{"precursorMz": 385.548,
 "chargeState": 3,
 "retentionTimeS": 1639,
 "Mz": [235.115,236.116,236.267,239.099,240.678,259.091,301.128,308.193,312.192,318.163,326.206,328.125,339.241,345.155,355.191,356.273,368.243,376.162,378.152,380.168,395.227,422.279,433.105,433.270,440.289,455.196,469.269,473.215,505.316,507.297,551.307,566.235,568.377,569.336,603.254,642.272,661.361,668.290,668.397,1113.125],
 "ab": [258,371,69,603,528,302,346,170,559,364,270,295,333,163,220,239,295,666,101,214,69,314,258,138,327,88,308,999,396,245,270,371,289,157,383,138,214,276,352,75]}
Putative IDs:
* LKPITEPHYG (prob. 90%)
PTMs: none; Formula: C54H83N13O15; Bonds covered: 4 of 9; Residues whose order the peaks leave open: L1-P3, I4-E6, Y9-G10
Fragment annotation:
mz,ion
239.099,y2+
376.162,y3+
473.215,y4+
339.241,b3+
312.192,internal PIT
440.289,internal KPIT

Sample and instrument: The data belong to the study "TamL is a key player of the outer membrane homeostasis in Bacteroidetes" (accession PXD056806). Taxon: Flavobacterium johnsoniae. Recorded for this sample: medium: CYE medium. The proteins were cleaved with trypsin. Data were collected on timsTOF Pro.